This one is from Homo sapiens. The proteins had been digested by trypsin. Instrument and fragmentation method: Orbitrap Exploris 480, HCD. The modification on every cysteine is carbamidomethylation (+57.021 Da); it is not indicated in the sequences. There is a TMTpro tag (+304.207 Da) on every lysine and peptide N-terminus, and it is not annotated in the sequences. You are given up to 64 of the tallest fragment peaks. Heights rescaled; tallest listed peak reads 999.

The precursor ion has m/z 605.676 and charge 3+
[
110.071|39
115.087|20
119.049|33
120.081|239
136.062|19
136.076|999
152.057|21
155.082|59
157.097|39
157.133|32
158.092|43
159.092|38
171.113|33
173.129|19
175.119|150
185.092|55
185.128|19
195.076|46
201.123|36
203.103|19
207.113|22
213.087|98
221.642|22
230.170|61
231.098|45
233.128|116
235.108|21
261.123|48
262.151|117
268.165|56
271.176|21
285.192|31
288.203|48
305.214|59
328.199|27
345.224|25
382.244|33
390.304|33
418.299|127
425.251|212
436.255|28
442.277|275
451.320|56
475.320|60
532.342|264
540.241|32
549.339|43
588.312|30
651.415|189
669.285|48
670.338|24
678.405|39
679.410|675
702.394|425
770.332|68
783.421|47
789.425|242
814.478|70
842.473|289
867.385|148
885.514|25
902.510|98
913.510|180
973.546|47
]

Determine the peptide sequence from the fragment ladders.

The precursor sits at m/z 605.676 with charge 3+, so the neutral mass is 1814.006 Da.

y series read C-terminus first; origin at water plus a proton (19.018):
y1 175.119: +156.101 = R
y2 288.203: +113.084 = L/I
y3 345.224: +57.021 = G
y4 442.277: +97.053 = P
y6 702.394: +260.117 = possibly L/I + M(+15.99), or P + Y
y7 789.425: +87.031 = S
y8 902.510: +113.085 = L/I
y9 973.546: +71.036 = A
From the final y ion to the full peptide (MH+): 841.47 = an unread stretch

b ions: N-terminus first, starting mass one proton (1.007):
b1 418.299: +417.292 = L/I with the terminal +304.21
b2 475.320: +57.021 = G
b3 532.342: +57.022 = G
b4 679.410: +147.068 = F
b5 842.473: +163.063 = Y
b6 913.510: +71.037 = A

Together the steps give LGGFYALS[260.117]PGLR, with each open stretch written as its mass. Any L could be I.

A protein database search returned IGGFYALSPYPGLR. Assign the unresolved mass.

The gap of 260.117 is PY, calculated 260.116.
Calculated mass 1814.005 Da; observed 1814.006 Da.

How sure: confident
Assigned peaks: {"136.076": "Y immonium", "679.410": "b4", "702.394": "y6", "842.473": "b5", "442.277": "y4", "532.342": "b3", "789.425": "y7", "120.081": "F immonium", "425.251": "y4-NH3", "651.415": "a4", "913.510": "b6", "175.119": "y1", "418.299": "b1", "233.128": "internal-PY-CO", "902.510": "y8", "814.478": "a5", "475.320": "b2", "155.082": "internal-PG", "305.214": "intact tag", "268.165": "internal-PGL", "185.092": "internal-SP", "261.123": "internal-PY", "288.203": "y2", "973.546": "y9", "158.092": "y1-NH3", "157.097": "internal-SP-CO", "201.123": "internal-LS", "171.113": "internal-GL", "390.304": "a1", "157.133": "internal-AL-CO", "588.312": "y5-NH3", "328.199": "y3-NH3", "885.514": "a6", "345.224": "y3", "221.642": "y4(2+)", "207.113": "internal-YA-CO", "235.108": "internal-YA", "271.176": "y2-NH3", "173.129": "internal-LS-CO", "185.128": "internal-AL"}